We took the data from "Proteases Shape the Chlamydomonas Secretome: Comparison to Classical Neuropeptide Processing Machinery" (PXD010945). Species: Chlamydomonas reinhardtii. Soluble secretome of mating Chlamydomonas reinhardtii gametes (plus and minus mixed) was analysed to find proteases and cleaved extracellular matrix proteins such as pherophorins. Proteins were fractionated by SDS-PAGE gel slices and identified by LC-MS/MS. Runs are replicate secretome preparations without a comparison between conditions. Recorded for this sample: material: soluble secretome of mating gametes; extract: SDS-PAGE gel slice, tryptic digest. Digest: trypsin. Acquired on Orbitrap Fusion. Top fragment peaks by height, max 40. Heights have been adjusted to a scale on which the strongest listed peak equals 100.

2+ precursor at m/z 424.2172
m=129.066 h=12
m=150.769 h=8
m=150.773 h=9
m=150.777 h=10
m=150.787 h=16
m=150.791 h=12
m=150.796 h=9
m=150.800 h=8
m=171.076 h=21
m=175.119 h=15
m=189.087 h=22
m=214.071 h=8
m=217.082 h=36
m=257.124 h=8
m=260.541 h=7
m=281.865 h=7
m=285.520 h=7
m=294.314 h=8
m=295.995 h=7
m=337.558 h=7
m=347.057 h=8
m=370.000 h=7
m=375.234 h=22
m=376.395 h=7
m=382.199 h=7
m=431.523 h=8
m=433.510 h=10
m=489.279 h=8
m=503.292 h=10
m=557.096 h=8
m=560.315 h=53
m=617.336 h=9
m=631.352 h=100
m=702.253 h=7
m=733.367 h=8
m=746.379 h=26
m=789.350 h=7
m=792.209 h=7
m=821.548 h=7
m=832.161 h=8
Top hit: TDAGQLSR (0.99)
Chemical formula: C33H58N12O14
Precursor error: +0.4 ppm
Backbone bonds with an ion: 6 of 7
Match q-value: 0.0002
Species: Chlamydomonas reinhardtii
Observed mass: 846.420 Da
Stretches of unproven order: L6-S7
Assigned peaks: y1 at 175.119; y3 at 375.234; y4 at 503.292; y5 at 560.315; y6 at 631.352; y7 at 746.379; b2 at 217.082; a2 at 189.087; AG internal at 129.066; AGQ internal at 257.124